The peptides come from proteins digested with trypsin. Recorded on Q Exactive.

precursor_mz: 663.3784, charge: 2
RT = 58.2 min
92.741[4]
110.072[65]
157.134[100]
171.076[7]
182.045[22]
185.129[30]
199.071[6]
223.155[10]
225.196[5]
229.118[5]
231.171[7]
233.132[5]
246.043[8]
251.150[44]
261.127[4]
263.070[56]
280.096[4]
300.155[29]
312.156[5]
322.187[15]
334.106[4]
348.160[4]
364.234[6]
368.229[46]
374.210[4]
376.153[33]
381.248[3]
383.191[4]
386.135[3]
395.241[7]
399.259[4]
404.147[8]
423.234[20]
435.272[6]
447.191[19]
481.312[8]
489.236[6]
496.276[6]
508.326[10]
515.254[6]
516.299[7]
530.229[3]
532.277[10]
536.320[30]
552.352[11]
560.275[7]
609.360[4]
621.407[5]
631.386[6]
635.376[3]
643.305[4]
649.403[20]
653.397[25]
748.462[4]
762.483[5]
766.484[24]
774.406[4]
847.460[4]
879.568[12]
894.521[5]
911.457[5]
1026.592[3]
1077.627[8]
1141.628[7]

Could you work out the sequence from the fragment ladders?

With a charge of 2+, the precursor at m/z 663.3784 amounts to 1324.742 Da as a neutral molecule.

The y series goes from the C-terminus, and its starting value is water plus a proton (19.018):
y2 231.171: +212.153 = possibly L/I + V (order not shown)
y3 368.229: +137.058 = H
y4 481.312: +113.083 = L/I
y5 552.352: +71.040 = A
y6 653.397: +101.045 = T
y7 766.484: +113.087 = L/I
y8 879.568: +113.084 = L/I
y9 1026.592: +147.024 = M(+15.99)
y10 1141.628: +115.036 = D
Step from the last y ion to MH+: 184.12 = possibly A + L/I (order not shown)

Start at 1.007 (a proton) and follow the b series from the N-terminus:
b2 185.129: +184.122 = possibly A + L/I (order not shown)
b3 300.155: +115.026 = D
b4 447.191: +147.036 = M(+15.99)
b5 560.275: +113.084 = L/I
b7 774.406: +214.131 = possibly L/I + T (order not shown)

Combined: [184.122]DM[+15.9949]LLTALH[212.153]. These steps give only the mass of each gap. Any L could be I.

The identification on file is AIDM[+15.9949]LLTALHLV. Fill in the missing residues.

AI accounts for the 184.122 gap (calc. 184.121).
LV accounts for the 212.153 gap (calc. 212.152).
Whole peptide: calculated 1324.742 Da, measured 1324.742.

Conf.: 99%
Explained peaks: 110.072 = immonium H, 157.134 = a2, 185.129 = b2, 223.155 = LH-CO internal, 229.118 = ID internal, 231.171 = y2, 233.132 = M[+15.9949]L-CO internal, 251.150 = LH internal, 261.127 = M[+15.9949]L internal, 263.070 = DM[+15.9949] internal, 300.155 = b3, 322.187 = ALH internal, 364.234 = LHL internal, 368.229 = y3, 374.210 = M[+15.9949]LL internal, 376.153 = IDM[+15.9949] internal, 383.191 = b4-CH4SO, 399.259 = LLTA internal, 423.234 = TALH internal, 435.272 = ALHL internal, 447.191 = b4, 481.312 = y4, 489.236 = IDM[+15.9949]L internal, 496.276 = b5-CH4SO, 532.277 = a5, 552.352 = y5, 560.275 = b5, 609.360 = b6-CH4SO, 653.397 = y6, 766.484 = y7, 774.406 = b7, 879.568 = y8, 1026.592 = y9, 1077.627 = y10-CH4SO, 1141.628 = y10